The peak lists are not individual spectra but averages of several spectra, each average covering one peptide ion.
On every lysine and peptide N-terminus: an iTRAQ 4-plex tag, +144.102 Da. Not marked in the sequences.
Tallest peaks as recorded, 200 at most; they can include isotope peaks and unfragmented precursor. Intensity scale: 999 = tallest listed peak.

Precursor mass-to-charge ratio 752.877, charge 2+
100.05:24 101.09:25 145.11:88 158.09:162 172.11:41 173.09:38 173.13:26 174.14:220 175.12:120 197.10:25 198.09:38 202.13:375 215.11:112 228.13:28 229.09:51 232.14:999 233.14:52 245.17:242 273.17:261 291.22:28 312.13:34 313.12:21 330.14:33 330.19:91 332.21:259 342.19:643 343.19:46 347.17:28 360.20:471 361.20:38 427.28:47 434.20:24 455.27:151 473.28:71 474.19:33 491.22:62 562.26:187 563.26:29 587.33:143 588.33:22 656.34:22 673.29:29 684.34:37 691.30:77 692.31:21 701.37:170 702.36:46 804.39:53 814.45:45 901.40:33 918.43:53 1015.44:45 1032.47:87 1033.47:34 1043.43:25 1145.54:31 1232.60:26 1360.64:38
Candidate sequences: {"GASINNLEAGSDGR": "99%"}
Modified residues: only the fixed ones; Molecular formula: C57[13C]3H101N20[15N]O24; Calculated monoisotopic mass: 1503.7399 Da; Matched intensity: 91%; Bond coverage: 13 of 13; Protein match: Monodehydroascorbate reductase, chloroplastic/mitochondrial (MDAR5, P92947); Location: 278-291; Residues the ladder does not order: none
Interpreted peaks: y1 = 175.12, y2 = 232.14, y3 = 347.17, y4 = 434.20, y5 = 491.22, y6 = 562.26, y7 = 691.30, y8 = 804.39, y9 = 918.43, y10 = 1032.47, y11 = 1145.54, y12 = 1232.60, b1 = 202.13, b2 = 273.17, b3 = 360.20, b4 = 473.28, b5 = 587.33, b6 = 701.37, y1-NH3 = 158.09, y2-NH3 = 215.11, y3-NH3 = 330.14, y5-NH3 = 474.19, y7-H2O = 673.29, y9-NH3 = 901.40, y10-NH3 = 1015.44, b3-H2O = 342.19, b4-H2O = 455.27, b6-NH3 = 684.34, a1 = 174.14, a2 = 245.17, a3 = 332.21, int IN = 228.13, int NN = 229.09, whole tag = 145.11, y2+i = 233.14, b3-H2O+i = 343.19, b3+i = 361.20, y6+i = 563.26, b5+i = 588.33, y7+i = 692.31, b6+i = 702.36, y10+i = 1033.47

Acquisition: The sample is from Arabidopsis thaliana. The fragmentation method was HCD.